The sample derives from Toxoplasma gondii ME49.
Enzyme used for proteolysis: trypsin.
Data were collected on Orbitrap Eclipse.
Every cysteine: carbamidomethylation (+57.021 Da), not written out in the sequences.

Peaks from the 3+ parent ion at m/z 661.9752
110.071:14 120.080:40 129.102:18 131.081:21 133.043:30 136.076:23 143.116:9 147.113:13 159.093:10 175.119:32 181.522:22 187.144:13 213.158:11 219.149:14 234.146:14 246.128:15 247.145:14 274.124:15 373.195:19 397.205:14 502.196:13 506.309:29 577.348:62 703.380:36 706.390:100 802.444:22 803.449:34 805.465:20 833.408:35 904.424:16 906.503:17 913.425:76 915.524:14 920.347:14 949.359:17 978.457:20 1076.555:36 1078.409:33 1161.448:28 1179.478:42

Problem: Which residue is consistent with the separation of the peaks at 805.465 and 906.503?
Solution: The spacing comes out at 101.038. That corresponds to threonine (T), residue mass 101.048.

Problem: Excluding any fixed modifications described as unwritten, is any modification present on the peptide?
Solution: The answer is no.

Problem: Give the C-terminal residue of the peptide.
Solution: The residue is arginine (R).

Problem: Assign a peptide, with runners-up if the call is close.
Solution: SACSEREEETVEAFIAR
Conf.: firm

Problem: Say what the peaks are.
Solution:
y1	175.119
y4	506.309
y5	577.348
y6	706.390
y7	805.465
y8	906.503
y14(2+)	833.408
y15(2+)	913.425
b8	949.359
b9	1078.409
y15-H2O(2+)	904.424
b10-H2O	1161.448
a2	131.081
imm(F)	120.080
imm(C(cam))	133.043

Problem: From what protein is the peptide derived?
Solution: Protoporphyrinogen oxidase (TGME49_272490, S8G9Y6), residues 373 to 389.

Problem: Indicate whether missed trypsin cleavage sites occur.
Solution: missed=1; after R6.

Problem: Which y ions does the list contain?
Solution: y1, y4, y5, y6, y7, y8, y14 and y15.

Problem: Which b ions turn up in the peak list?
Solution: b8 and b9.